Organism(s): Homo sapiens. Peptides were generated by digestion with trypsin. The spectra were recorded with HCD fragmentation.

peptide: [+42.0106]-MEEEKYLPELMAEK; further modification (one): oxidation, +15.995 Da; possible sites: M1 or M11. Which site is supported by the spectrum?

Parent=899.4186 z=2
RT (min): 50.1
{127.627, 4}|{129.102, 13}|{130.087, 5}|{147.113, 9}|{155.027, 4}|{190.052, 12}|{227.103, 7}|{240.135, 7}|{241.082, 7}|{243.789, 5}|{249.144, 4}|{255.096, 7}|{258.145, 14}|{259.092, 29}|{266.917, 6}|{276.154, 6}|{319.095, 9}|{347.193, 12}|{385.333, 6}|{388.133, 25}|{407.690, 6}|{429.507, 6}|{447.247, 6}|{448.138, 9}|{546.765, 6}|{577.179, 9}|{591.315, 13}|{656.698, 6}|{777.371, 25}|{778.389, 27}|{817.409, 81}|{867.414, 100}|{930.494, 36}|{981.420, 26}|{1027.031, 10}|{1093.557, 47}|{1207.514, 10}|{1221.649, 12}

y7 at 817.409, y8 at 930.494 and y9 at 1093.557 will fit M1 but will not fit M11. The peptide is [+42.0106]-M[+15.9949]EEEKYLPELMAEK; the site is M1.

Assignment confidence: very strong, 99%
Ion assignments: 147.11 -> y1 | 276.15 -> y2 | 347.19 -> y3 | 591.32 -> y5 | 817.41 -> y7 | 930.49 -> y8 | 1093.56 -> y9 | 1221.65 -> y10 | 190.05 -> b1 | 319.10 -> b2 | 448.14 -> b3 | 577.18 -> b4 | 981.42 -> b7 | 1207.51 -> b9 | 129.10 -> y1-H2O | 130.09 -> y1-NH3 | 258.15 -> y2-H2O | 255.10 -> b2-CH4SO | 867.41 -> prec-CH4SO++ | 227.10 -> internal-PE | 241.08 -> internal-EE-H2O | 259.09 -> internal-EE | 388.13 -> internal-EEE